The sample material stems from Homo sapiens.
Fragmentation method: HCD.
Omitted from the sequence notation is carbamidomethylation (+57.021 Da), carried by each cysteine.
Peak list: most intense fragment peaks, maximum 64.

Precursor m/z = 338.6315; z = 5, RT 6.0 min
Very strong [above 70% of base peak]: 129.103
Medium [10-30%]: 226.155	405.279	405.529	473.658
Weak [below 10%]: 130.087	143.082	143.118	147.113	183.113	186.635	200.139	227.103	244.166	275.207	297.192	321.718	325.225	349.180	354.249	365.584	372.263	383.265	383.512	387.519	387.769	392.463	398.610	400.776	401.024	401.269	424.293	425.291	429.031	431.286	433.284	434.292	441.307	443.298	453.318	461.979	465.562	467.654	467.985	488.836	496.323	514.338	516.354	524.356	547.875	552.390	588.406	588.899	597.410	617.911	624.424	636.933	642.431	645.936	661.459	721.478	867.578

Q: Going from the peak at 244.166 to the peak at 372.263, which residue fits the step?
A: The step is 128.097; lysine (K) has residue mass 128.095 and matches it.

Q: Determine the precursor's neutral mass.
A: 1688.121 Da [(m/z − 1.00728) × 5].

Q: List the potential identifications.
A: AAKKPKVVKPKAAKPK
Probability: 99%

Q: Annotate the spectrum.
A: y1-H2O (129.103); y13+++ (473.658); y2-H2O (226.155); y8++ (434.292); b5 (496.323); y1 (147.113); y11++ (597.410); b10++ (524.356); y1-NH3 (130.087); b4++ (200.139); y4-H2O (425.291); y5 (514.338); y3 (372.263); y3-H2O (354.249); y8 (867.578); b6 (624.424); y12++ (645.936); y2 (244.166); internal PKV (325.225); internal KPKV (453.318); y6 (642.431); y11+++ (398.610); b11++ (588.406); y3++ (186.635); b2 (143.082); internal PKVV (424.293); internal PKVVK (552.390); y4 (443.298); internal PKA (297.192); y14+++ (516.354); y6++ (321.718); y11-NH3++ (588.899)

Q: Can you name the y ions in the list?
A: y1, y2, y3, y4, y5, y6, y8, y11, y12, y13 and y14.

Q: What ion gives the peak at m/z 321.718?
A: The annotation at m/z 321.718 is y6++, which stands for the last 6 residues (KAAKPK), charge 2+.